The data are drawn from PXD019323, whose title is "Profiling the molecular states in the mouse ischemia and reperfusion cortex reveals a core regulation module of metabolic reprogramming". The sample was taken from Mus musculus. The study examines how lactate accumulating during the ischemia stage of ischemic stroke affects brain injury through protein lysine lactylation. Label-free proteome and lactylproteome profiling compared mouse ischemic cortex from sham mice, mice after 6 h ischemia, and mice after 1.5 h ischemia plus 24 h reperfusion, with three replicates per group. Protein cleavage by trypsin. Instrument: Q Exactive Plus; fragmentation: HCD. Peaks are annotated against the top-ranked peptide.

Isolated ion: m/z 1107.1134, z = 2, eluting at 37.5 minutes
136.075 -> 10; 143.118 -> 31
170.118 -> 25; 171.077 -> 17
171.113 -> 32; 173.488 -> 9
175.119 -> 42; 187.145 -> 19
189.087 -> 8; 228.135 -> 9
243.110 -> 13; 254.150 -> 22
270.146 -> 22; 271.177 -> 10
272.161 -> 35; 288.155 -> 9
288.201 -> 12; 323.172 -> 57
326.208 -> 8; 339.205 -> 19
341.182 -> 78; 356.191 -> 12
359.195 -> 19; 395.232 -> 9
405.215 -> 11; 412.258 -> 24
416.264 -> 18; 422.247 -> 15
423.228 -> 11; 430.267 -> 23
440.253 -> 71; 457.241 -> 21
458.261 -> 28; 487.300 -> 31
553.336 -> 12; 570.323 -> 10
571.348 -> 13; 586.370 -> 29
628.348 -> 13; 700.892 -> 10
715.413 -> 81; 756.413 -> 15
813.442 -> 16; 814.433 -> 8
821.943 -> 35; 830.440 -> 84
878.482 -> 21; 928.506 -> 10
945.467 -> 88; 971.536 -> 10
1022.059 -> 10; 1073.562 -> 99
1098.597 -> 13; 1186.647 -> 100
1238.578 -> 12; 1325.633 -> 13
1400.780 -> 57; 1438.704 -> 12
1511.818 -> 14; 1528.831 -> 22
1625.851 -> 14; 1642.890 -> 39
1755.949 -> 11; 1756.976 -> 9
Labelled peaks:
y1: 175.119
y2: 288.201
y3: 416.264
y4: 487.300
y5: 586.370
y6: 715.413
y7: 830.440
y8: 945.467
y9: 1073.562
y10: 1186.647
y11: 1400.780
y11(2+): 700.892
y12: 1528.831
y13: 1642.890
y13(2+): 821.943
y14: 1755.949
y14(2+): 878.482
y16(2+): 971.536
y17(2+): 1022.059
b2: 171.113
b3: 272.161
b4: 359.195
b5: 458.261
b6: 571.348
b8: 813.442
b14(2+): 814.433
y2-NH3: 271.177
y12-NH3: 1511.818
y12-NH3(2+): 756.413
y13-NH3: 1625.851
b3-H2O: 254.150
b4-H2O: 341.182
b5-H2O: 440.253
b6-H2O: 553.336
a2: 143.118
a5: 430.267
precursor-NH3(2+): 1098.597
int. TS-H2O: 171.077
int. TS: 189.087
int. IN: 228.135
int. NQ: 243.110
int. TSV-H2O: 270.146
int. TSV: 288.155
int. INQ: 356.191
int. VAQL: 412.258
int. NQK[+86.0368]: 457.241
int. INQK[+86.0368]: 570.323
Best hit: GLTSVINQK[+86.0368]LKDDEVAQLR 90%
PTMs: hydroxyisobutyrylation on K9
Chemical formula: C95H165N27O33
Theoretical neutral mass: 2212.2063 Da
Protein's organism: Mus musculus
Neutral mass: 2212.212 Da